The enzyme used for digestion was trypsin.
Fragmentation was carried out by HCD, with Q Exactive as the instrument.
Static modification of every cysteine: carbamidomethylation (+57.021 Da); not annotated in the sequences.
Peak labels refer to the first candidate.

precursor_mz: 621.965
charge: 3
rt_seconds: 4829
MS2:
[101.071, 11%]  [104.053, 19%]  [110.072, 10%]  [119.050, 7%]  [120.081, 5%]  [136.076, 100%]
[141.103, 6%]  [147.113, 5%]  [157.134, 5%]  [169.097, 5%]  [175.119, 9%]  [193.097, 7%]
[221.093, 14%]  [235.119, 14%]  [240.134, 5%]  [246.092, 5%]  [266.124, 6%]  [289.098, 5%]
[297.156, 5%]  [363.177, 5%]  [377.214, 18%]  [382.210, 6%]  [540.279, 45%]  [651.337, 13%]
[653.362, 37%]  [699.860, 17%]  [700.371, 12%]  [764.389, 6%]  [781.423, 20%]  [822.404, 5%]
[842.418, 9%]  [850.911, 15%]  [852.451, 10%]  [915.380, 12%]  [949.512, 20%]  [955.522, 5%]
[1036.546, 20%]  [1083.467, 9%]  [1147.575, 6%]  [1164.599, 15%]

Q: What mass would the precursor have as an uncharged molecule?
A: Result 1862.873 Da; calc: (m/z − 1.00728) × 3.

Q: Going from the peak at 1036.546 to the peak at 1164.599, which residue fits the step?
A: A difference of 128.053 is observed; it matches glutamine (Q), residue mass 128.059.

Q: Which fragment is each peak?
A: immonium Y (136.076), y4+ (540.279), y5+ (653.362), y6+ (781.423), y8+ (949.512), y9+ (1036.546), immonium M (104.053), y3+ (377.214), y12++ (699.860), y10+ (1164.599), y15++ (850.911), PH internal (235.119), b2+ (221.093), y11++ (651.337), b8+ (915.380), immonium Q (101.071), immonium H (110.072), y7+ (852.451), y1+ (175.119), b10+ (1083.467), a2+ (193.097), y6-NH3+ (764.389), PA-CO internal (141.103), y10-NH3+ (1147.575), y6-H2O++ (382.210), HQ internal (266.124), PHQ internal (363.177), PA internal (169.097), y14++ (822.404), PAQ internal (297.156), MN internal (246.092)

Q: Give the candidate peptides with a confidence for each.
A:
1) YGMNPHQSPAQLYTTR (confidence 99%)

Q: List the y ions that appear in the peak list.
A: y1, y3, y4, y5, y6, y7, y8, y9, y10, y11, y12, y14 and y15.